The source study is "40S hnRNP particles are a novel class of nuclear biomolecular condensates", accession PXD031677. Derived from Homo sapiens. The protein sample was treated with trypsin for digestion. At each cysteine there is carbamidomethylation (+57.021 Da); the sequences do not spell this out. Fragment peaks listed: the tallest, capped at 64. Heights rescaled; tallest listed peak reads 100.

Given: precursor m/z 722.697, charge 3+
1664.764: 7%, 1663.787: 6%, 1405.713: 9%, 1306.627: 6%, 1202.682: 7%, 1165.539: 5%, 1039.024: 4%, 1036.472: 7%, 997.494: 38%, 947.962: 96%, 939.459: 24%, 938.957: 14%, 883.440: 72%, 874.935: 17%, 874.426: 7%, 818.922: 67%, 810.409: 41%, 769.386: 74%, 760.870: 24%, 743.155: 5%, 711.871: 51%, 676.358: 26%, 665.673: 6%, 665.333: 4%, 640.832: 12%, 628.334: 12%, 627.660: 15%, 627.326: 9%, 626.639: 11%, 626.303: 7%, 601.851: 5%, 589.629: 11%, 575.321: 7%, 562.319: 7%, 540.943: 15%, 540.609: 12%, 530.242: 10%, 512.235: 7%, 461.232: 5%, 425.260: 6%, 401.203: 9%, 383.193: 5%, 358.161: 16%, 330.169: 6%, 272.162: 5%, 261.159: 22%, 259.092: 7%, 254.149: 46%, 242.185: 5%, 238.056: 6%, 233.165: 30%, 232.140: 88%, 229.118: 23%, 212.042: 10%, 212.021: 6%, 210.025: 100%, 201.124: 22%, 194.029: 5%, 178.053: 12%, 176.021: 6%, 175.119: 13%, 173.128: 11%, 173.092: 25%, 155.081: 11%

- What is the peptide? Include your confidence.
  ATVEEVDAAMNARPHKVDGR (confidence 99%)

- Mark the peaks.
  155.081	b2-H2O
173.092	b2
173.128	TV-CO internal
175.119	y1
201.124	TV internal
229.118	VE internal
232.140	y2
254.149	b3-H2O
259.092	EE internal
272.162	b3
330.169	TVE internal
358.161	VEE internal
383.193	b4-H2O
401.203	b4
512.235	b5-H2O
530.242	b5
575.321	y10++
640.832	y11++
665.333	y18+++
665.673	y18+++ 13C
676.358	y12++
711.871	y13++
760.870	y14-NH3++
769.386	y14++
810.409	y15-NH3++
818.922	y15++
874.426	y16-H2O++
874.935	y16-NH3++
883.440	y16++
938.957	y17-H2O++
939.459	y17-NH3++
947.962	y17++
997.494	y18++
1039.024	y19-H2O++
1405.713	y13-NH3